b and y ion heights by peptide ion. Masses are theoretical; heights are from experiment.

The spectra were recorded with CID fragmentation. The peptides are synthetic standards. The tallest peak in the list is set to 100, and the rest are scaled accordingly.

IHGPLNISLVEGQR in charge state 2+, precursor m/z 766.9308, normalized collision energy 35
251.150 -> 22 (b2), 303.178 -> 1 (y2), 308.172 -> 8 (b3),
360.199 -> 9 (y3), 405.224 -> 3 (b4), 489.242 -> 12 (y4),
508.280 -> 1 (y9^2), 518.309 -> 6 (b5), 522.814 -> 1 (b10^2),
564.822 -> 3 (y10^2), 587.335 -> 2 (b11^2), 588.310 -> 11 (y5),
613.349 -> 3 (y11^2), 615.846 -> 6 (b12^2), 632.352 -> 8 (b6),
641.859 -> 24 (y12^2), 679.875 -> 2 (b13^2), 701.394 -> 14 (y6),
710.389 -> 76 (y13^2), 745.436 -> 26 (b7), 788.426 -> 37 (y7),
832.468 -> 3 (b8), 901.510 -> 16 (y8), 945.552 -> 6 (b9),
1015.553 -> 13 (y9), 1044.620 -> 7 (b10), 1128.637 -> 3 (y10),
1173.663 -> 8 (b11), 1225.690 -> 26 (y11), 1282.711 -> 100 (y12),
1358.743 -> 3 (b13)

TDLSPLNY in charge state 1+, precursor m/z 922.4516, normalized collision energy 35
296.124 -> 5 (y2), 409.208 -> 3 (y3), 417.198 -> 3 (b4),
506.261 -> 100 (y4), 514.251 -> 7 (b5), 593.293 -> 20 (y5),
627.335 -> 23 (b6), 706.377 -> 25 (y6), 741.378 -> 85 (b7)

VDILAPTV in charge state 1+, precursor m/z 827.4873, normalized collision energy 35
316.187 -> 40 (y3), 328.187 -> 1 (b3), 387.224 -> 13 (y4),
441.271 -> 3 (b4), 500.308 -> 4 (y5), 512.308 -> 100 (b5),
609.361 -> 4 (b6), 613.392 -> 2 (y6), 710.408 -> 11 (b7)

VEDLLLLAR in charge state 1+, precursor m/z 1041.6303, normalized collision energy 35
344.145 -> 1 (b3), 457.229 -> 2 (b4), 570.313 -> 3 (b5),
585.408 -> 2 (y5), 683.397 -> 6 (b6), 698.492 -> 100 (y6),
796.482 -> 6 (b7), 813.519 -> 36 (y7), 867.519 -> 2 (b8)